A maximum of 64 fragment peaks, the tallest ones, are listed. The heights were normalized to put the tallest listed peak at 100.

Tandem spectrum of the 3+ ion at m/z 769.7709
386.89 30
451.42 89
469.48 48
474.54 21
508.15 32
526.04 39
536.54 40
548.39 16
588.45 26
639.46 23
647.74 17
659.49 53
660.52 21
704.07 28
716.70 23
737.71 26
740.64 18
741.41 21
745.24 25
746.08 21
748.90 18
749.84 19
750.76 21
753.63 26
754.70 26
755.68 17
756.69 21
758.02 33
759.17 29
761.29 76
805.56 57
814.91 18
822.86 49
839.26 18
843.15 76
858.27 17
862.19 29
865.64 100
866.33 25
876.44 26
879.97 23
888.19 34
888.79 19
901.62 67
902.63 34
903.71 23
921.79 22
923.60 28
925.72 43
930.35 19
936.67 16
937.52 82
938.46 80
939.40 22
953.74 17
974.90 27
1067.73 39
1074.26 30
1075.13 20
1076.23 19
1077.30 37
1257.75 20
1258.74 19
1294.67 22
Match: (+304.21)-IAVALEIGADLPSNHVIDR, secure
Molecular formula: C96[13C]7H172N26[15N]2O31
Calculated mass: 2306.2919 Da
Share of listed intensity explained: 22%
Protein: Protein arginine N-methyltransferase 5 (PRMT5, O14744)
Location: 202-220
Organism: Homo sapiens
Residues the ladder does not order: I1-V3, L5-E6, G8-D10, P12-S13, H15-R19
Ion assignments: 937.52 is y8 | 901.62 is b6 | 659.49 is b4 | 526.04 is y9++ | 902.63 is b6 isotope | 704.07 is y13++ | 588.45 is b3 | 753.63 is y6 | 639.46 is y5 | 660.52 is b4 isotope | 1257.75 is b10 | 1258.74 is b10 isotope | 647.74 is y12++

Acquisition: The material is from Homo sapiens. Experimental condition: strain: HEK293T; material: cultured cells; extract: AHA-labelled newly synthesized proteins, streptavidin enrichment. The enzyme used for digestion was trypsin. Which instrument and fragmentation? Orbitrap Fusion Lumos and CID. Low-resolution MS/MS; allow 0.5 m/z on fragment masses.